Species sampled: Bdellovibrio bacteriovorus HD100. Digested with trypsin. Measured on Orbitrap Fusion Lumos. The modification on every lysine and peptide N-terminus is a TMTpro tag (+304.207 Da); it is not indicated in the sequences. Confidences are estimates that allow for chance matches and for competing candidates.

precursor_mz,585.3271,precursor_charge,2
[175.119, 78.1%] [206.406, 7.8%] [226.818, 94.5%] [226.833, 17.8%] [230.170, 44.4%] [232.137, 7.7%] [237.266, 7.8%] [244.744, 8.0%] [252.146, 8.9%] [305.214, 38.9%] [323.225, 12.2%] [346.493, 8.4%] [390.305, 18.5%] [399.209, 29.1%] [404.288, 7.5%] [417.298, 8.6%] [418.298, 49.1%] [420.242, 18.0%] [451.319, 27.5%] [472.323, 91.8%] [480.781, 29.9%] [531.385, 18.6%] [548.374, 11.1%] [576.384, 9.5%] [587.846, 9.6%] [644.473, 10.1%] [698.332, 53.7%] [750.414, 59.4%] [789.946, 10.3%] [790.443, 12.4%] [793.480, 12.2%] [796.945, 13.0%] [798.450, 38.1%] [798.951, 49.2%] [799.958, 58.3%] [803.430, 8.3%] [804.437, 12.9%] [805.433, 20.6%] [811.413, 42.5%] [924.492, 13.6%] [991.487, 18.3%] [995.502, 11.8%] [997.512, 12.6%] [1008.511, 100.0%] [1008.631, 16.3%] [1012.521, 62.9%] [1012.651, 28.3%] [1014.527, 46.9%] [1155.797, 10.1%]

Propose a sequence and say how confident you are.
* DYDLIAR - very likely

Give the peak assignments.
175.119: y1, 472.323: y4, 750.414: y6, 420.242: b1, 698.332: b3, 811.413: b4, 924.492: b5, 305.214: whole tag